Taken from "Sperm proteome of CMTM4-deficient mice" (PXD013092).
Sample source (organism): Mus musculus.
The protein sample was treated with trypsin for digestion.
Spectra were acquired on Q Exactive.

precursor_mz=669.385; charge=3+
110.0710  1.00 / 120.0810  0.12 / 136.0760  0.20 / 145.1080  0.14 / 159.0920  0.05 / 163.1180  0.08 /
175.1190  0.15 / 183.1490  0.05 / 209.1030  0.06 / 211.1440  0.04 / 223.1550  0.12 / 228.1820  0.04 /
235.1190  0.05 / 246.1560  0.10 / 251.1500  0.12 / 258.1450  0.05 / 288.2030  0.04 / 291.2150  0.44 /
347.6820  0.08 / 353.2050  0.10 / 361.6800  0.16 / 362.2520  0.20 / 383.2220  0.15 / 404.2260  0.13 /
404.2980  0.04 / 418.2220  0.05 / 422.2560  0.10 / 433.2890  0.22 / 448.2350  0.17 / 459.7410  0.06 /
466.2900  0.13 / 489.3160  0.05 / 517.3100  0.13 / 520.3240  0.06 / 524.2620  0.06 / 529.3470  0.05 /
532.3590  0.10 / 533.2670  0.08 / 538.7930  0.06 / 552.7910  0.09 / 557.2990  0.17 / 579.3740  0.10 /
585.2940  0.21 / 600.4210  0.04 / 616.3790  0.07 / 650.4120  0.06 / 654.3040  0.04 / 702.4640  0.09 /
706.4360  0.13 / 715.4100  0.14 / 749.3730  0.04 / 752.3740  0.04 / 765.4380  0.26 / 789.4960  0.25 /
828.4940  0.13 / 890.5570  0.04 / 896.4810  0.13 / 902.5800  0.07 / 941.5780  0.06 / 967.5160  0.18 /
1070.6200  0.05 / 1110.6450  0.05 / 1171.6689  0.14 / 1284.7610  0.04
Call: (+144.10)-AHLLADMAHISGLVAAK(+144.10)
Assignment confidence: very high, 99%
Chemical formula: C84[13C]6H152N24[15N]2O23S
Calculated monoisotopic mass: 2005.1386 Da
Bonds covered: 14 of 16
Species: Mus musculus
Residues the ladder does not order: A1-H2, G12-L13
Fragment annotation: 110.0710 [imm(H)], 291.2150 [y1], 765.4380 [b6], 789.4960 [y7], 433.2890 [y3], 362.2520 [y2], 967.5160 [b8], 383.2220 [b6^2], 145.1080 [intact tag], 466.2900 [b3], 896.4810 [b7], 223.1550 [internal HL-CO], 251.1500 [internal HL], 532.3590 [y4], 579.3740 [b4], 353.2050 [b2], 552.7910 [b9^2], 702.4640 [y6], 902.5800 [y8], 209.1030 [internal AH], 520.3240 [y9^2], 650.4120 [b5], 258.1450 [internal ISG]